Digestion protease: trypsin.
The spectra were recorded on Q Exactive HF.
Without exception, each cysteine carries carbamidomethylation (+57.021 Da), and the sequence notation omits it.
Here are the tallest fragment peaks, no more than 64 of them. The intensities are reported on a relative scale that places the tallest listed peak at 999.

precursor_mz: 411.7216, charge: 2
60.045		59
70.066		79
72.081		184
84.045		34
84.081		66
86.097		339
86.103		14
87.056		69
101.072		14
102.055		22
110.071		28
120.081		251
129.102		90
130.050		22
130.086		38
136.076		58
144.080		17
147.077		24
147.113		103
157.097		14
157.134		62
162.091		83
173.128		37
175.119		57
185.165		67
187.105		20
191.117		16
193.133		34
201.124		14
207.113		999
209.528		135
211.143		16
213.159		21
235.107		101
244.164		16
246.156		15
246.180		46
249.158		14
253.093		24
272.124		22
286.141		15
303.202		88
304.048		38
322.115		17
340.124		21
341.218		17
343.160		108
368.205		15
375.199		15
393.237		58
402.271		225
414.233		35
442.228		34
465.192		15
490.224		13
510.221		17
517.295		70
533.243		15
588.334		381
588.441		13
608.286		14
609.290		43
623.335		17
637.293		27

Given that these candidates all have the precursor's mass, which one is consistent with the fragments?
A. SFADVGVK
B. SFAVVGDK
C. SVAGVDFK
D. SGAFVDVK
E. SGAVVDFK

Pick A, SFADVGVK.

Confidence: 0.99
Fragment ions: 147.113 [y1 +K], 246.180 [y2 +V], 303.202 [y3 +G], 402.271 [y4 +V], 517.295 [y5 +D], 588.334 [y6 +A], 368.205 [y7++ +F], 235.107 [b2 +SF], 129.102 [y1-H2O], 130.086 [y1-NH3], 60.045 [a1], 207.113 [a2], 157.097 [int VG], 272.124 [int DVG], 286.141 [int ADV], 343.160 [int ADVG], 72.081 [immonium V], 84.081 [immonium K-NH3], 120.081 [immonium F]